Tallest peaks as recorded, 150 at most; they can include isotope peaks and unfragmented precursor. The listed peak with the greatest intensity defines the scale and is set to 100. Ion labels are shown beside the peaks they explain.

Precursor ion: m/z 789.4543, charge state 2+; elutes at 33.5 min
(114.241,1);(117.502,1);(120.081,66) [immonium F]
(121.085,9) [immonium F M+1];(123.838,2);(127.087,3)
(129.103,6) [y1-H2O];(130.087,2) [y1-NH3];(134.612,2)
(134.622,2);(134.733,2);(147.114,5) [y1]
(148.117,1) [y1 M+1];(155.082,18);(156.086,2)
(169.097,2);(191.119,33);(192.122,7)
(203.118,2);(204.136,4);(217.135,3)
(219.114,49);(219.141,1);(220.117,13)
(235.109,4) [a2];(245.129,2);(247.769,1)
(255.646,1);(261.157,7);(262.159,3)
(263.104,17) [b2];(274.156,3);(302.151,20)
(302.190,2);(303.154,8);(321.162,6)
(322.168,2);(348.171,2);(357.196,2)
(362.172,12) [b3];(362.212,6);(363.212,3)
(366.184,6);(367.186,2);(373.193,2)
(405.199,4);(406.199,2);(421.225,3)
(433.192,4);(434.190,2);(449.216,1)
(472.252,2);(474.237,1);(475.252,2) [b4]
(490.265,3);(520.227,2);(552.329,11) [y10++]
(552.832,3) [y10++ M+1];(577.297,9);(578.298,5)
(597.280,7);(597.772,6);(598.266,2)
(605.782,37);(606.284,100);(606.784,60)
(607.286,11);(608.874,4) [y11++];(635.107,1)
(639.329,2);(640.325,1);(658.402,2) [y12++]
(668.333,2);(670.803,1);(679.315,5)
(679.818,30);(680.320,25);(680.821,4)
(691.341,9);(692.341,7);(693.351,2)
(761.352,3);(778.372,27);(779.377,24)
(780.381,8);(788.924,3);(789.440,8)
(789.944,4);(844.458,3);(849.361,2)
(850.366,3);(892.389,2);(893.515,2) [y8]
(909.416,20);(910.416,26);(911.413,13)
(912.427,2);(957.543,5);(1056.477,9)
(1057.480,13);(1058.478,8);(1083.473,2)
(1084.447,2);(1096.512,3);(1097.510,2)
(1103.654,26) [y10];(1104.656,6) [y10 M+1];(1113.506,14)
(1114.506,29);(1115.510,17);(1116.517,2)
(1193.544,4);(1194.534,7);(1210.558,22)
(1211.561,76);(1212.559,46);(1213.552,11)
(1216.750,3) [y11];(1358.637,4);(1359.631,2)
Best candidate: DFVLPLGYKGEVIK (confidence 90%)
PTMs: none | Elemental formula: C76H120N16O20 | Calculated monoisotopic mass: 1576.8865 Da | Backbone bonds with an ion: 5 of 13 | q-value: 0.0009 | Species: Nitratidesulfovibrio vulgaris | Observed mass: 1576.894 Da
Probably co-isolated: AFFPGFMSNSQTGGK, charge 2, m/z 788.37; its peaks: y2 204.136, b2 219.114, y3 261.157, b3 366.184, y5 490.265, y6 577.297, y7 691.341, y8 778.372, y9 909.416, y10 1056.477, y11 1113.506, y12 1210.558

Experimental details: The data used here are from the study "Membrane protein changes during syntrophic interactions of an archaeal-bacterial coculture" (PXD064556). Species listed for the study: Nitratidesulfovibrio vulgaris str. Hildenborough and Methanococcus maripaludis S2. Recorded for this sample: material: whole cells; medium: CCMA medium, anaerobic, 37 °C; time: stationary phase. The digest was prepared with trypsin. Tandem mass spectra were obtained on Orbitrap Exploris 480 by means of HCD fragmentation.